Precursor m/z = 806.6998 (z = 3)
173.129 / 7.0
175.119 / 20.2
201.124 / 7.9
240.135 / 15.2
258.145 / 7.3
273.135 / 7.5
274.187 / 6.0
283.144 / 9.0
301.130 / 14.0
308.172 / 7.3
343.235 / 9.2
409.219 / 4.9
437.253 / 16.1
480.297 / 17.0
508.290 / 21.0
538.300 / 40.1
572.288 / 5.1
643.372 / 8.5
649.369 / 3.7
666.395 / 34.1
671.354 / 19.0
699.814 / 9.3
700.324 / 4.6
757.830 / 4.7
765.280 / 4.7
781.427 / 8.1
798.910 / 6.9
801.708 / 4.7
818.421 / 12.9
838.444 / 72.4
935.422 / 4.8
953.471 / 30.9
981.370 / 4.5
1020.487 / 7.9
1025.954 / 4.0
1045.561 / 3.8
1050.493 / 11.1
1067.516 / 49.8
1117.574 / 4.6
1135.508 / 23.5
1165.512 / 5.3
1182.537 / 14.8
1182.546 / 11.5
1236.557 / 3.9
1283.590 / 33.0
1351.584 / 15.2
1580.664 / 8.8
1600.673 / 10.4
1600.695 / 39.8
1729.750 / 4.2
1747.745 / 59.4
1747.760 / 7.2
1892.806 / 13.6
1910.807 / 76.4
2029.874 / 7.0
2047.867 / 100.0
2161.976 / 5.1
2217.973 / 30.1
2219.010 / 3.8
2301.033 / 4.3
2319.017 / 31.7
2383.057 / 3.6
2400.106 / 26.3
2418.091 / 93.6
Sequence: VTGLHYFSDDTDNDGDKTYVR
Match confidence: 99%
Mods: none
Molecular formula: C104H152N28O39
Calculated monoisotopic mass: 2417.0771 Da
Mass error: +0.2 ppm
Share of listed intensity explained: 84%
Neutral mass: 2417.078 Da
Annotated peaks: 2047.867 -> y17; 2418.091 -> prec; 1910.807 -> y16; 838.444 -> y7; 1747.745 -> y15; 1067.516 -> y9; 538.300 -> y4; 666.395 -> y5; 1283.590 -> y11; 2319.017 -> y20; 953.471 -> y8; 2217.973 -> y19; 1135.508 -> b10; 508.290 -> b5; 175.119 -> y1; 671.354 -> b6; 480.297 -> a5; 437.253 -> y3; 240.135 -> b3-H2O; 1351.584 -> b12; 1182.537 -> y10; 301.130 -> int HY; 1892.806 -> y16-H2O; 818.421 -> b7; 1050.493 -> y9-NH3; 1600.673 -> y14; 699.814 -> y12^2+; 1580.664 -> b14; 781.427 -> y6; 1020.487 -> b9; 201.124 -> b2; 273.135 -> int HY-CO; 258.145 -> b3; 308.172 -> int GLH; 2029.874 -> y17-H2O; 173.129 -> a2; 274.187 -> y2; 1165.512 -> y10-NH3; 409.219 -> int TGLH; 1236.557 -> b11; 649.369 -> y5-NH3

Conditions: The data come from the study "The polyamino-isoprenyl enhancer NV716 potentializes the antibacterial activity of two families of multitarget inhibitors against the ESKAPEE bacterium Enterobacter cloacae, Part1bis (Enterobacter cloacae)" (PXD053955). Sample from Enterobacter cloacae. Experimental condition: strain: ATCC 23355; material: cell lysate; extract: streptavidin enrichment of click-labelled proteins. Digestion of the proteins employed trypsin. The instrument used was Q Exactive Plus. Charge deconvolution was applied to those fragments whose charge was readable.